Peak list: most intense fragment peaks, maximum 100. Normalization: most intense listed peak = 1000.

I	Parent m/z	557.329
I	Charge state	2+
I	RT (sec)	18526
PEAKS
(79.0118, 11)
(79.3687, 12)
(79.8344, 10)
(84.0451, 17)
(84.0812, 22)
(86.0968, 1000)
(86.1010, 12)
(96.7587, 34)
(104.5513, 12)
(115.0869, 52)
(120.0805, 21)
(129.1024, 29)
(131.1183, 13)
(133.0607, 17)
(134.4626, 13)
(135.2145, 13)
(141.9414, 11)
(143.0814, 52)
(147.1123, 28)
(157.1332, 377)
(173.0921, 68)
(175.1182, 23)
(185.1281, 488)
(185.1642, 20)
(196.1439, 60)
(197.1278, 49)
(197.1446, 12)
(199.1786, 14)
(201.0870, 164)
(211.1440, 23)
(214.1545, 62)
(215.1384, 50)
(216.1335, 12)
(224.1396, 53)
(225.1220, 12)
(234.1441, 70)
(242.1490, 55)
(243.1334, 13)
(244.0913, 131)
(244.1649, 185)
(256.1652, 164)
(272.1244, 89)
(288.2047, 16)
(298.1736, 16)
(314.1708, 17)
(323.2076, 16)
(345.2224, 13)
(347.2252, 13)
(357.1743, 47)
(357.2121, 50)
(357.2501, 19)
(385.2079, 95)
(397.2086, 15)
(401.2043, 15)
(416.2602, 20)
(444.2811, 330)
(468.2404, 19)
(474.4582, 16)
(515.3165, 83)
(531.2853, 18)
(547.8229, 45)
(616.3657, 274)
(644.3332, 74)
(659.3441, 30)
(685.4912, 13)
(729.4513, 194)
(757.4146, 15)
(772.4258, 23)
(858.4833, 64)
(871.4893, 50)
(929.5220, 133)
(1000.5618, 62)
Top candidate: IAAEITAPLSK
How sure: 99%
Not ruled out: -
Observed mass: 1112.643 Da; Order not shown by the fragments: none
Ion assignments: 84.0451 [imm(E-H2O)], 84.0812 [imm(K-NH3)], 86.0968 [imm(L/I)], 115.0869 [internal-AA-CO], 129.1024 [y1-H2O], 143.0814 [internal-AA], 147.1123 [y1], 157.1332 [a2], 173.0921 [internal-TA], 185.1281 [b2], 197.1278 [internal-IT-H2O], 201.0870 [internal-AE], 211.1440 [internal-PL], 215.1384 [internal-IT], 216.1335 [y2-H2O], 225.1220 [internal-EI-H2O], 234.1441 [y2], 243.1334 [internal-EI], 256.1652 [b3], 272.1244 [internal-AAE], 298.1736 [internal-PLS], 314.1708 [internal-AEI], 347.2252 [y3], 357.2121 [a4], 385.2079 [b4], 444.2811 [y4], 515.3165 [y5], 616.3657 [y6], 729.4513 [y7], 858.4833 [y8], 929.5220 [y9], 1000.5618 [y10]

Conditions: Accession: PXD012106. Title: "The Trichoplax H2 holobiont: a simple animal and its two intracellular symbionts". The analysed material came from Trichoplax sp. H2. The sample: material: whole animals. Proteolysis was carried out with trypsin. The instrument was Q Exactive, and the fragmentation method was HCD.